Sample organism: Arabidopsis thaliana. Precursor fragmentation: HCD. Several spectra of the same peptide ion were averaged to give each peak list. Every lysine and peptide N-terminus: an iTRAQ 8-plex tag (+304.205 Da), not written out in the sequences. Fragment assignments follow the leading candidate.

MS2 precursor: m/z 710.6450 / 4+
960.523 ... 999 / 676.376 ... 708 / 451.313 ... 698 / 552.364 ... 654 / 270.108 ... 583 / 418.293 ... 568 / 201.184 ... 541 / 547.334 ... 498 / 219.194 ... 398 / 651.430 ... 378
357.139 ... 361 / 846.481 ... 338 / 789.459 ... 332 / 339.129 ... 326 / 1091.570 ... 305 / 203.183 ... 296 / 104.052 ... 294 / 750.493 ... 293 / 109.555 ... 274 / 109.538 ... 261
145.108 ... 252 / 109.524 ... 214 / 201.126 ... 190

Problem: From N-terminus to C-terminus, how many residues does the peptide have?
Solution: Length: 21 residues.

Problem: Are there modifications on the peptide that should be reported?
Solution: None to report.

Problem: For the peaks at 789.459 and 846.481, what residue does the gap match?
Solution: They sit 57.022 apart, and that matches glycine (G) (residue mass 57.021).

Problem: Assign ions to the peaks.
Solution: 451.313 is y1 +K, 552.364 is y2 +T, 651.430 is y3 +V, 750.493 is y4 +V, 418.293 is b1 +L, 547.334 is b2 +E, 676.376 is b3 +E, 789.459 is b4 +L, 846.481 is b5 +G, 960.523 is b6 +N, 1091.570 is b7 +M, 201.126 is internal SL, 270.108 is internal DPG, 357.139 is internal PGDS, 104.052 is immonium M

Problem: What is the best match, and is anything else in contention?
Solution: LEELGNMLTSLDPGDSIVVTK, 0.99

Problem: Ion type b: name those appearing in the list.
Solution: b1, b2, b3, b4, b5, b6 and b7.